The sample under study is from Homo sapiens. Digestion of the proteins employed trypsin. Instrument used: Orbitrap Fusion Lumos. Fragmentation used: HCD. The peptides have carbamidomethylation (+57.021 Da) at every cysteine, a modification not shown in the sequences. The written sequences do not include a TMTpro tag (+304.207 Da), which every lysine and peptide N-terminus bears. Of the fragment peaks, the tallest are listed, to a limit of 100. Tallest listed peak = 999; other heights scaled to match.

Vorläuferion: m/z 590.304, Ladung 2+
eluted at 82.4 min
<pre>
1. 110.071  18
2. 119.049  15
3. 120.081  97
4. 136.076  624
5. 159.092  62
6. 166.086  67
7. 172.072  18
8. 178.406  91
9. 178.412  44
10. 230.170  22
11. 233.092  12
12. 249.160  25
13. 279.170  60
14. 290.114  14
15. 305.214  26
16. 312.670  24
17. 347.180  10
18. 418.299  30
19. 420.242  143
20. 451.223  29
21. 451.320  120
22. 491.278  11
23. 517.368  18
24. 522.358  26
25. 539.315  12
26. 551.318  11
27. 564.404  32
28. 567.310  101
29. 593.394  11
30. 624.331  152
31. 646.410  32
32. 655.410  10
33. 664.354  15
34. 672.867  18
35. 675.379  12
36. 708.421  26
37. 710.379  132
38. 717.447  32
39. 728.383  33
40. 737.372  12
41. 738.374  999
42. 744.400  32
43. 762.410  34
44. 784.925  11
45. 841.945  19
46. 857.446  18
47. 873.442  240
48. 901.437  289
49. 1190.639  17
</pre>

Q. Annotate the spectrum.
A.
ion	m/z
y1 +F	166.086
y2 +L	279.170
b1 +D	420.242
b2 +F	567.310
b3 +G	624.331
b4 +N	738.374
b5 +Y	901.437
a2	539.315
a4	710.379
a5	873.442
int(GN)	172.072
imm F	120.081
imm Y	136.076
intact tag	305.214

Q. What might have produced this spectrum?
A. DFGNYLF
Confidence: very strong

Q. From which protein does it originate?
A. Synapse-associated protein 1 (SYAP1, Q96A49), residues 56 to 62.

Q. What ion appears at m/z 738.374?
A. m/z 738.374, ion b4, the first 4 residues (DFGN), charge 1+.